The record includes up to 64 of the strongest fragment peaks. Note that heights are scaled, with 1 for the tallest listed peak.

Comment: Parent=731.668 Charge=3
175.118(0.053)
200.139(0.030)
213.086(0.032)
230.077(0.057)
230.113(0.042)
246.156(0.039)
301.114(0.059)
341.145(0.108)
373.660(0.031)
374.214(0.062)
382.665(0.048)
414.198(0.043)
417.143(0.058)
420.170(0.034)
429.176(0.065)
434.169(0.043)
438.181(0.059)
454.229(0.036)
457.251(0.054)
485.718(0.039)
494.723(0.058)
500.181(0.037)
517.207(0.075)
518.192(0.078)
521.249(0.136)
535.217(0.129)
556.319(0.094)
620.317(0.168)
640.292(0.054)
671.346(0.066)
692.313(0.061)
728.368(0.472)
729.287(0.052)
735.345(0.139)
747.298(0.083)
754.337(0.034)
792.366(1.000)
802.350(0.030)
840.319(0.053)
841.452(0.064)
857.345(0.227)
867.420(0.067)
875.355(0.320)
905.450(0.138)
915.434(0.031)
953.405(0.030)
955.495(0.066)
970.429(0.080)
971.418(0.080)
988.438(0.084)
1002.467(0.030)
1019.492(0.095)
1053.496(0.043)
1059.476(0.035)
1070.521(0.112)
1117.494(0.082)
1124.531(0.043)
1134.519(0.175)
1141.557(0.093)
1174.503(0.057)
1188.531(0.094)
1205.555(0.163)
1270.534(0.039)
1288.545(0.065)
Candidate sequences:
1) QTGM(+15.99)TPDQIADNLGDVM(+15.99)QAR: 99%
PTMs: oxidation on M4 and oxidation on M17; Formula: C87H145N27O35S2; Calculated mass: 2191.9838 Da; Cleavages seen: 16 of 19; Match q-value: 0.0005; Order not shown by the fragments: Q1-T2, G3-M4, P6-D7
Peak labels: 175.118 -> y1, 246.156 -> y2, 374.214 -> y3, 521.249 -> y4, 620.317 -> y5, 735.345 -> y6, 792.366 -> y7, 905.450 -> y8, 1019.492 -> y9, 1134.519 -> y10, 1205.555 -> y11, 230.113 -> b2, 434.169 -> b4, 535.217 -> b5, 747.298 -> b7, 875.355 -> b8, 988.438 -> b9, 1059.476 -> b10, 1174.503 -> b11, 1288.545 -> b12, 457.251 -> y4-CH4SO, 556.319 -> y5-CH4SO, 671.346 -> y6-CH4SO, 728.368 -> y7-CH4SO, 841.452 -> y8-CH4SO, 955.495 -> y9-CH4SO, 1002.467 -> y9-NH3, 1070.521 -> y10-CH4SO, 1117.494 -> y10-NH3, 1141.557 -> y11-CH4SO, 1188.531 -> y11-NH3, 213.086 -> b2-NH3, 417.143 -> b4-NH3, 517.207 -> b5-H2O, 518.192 -> b5-NH3, 729.287 -> b7-H2O, 857.345 -> b8-H2O, 970.429 -> b9-H2O, 971.418 -> b9-NH3, 1270.534 -> b12-H2O, 230.077 -> int DN, 301.114 -> int ADN, 341.145 -> int PDQ, 414.198 -> int IADN, 454.229 -> int PDQI, 640.292 -> int PDQIAD

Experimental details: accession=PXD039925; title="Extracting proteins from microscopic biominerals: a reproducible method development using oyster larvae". The sample derives from Magallana hongkongensis. Larval shell proteins resuspended in 8 M urea, reduced with TCEP, alkylated with iodoacetamide, quenched with DTT, trypsin digested, C18 desalted; nanoLC (Ultimate 3000) with Orbitrap Fusion Lumos MS/MS. Recorded for this sample: material: larval shell; time: larva. The protease here was trypsin. Measured on Orbitrap Fusion Lumos (HCD).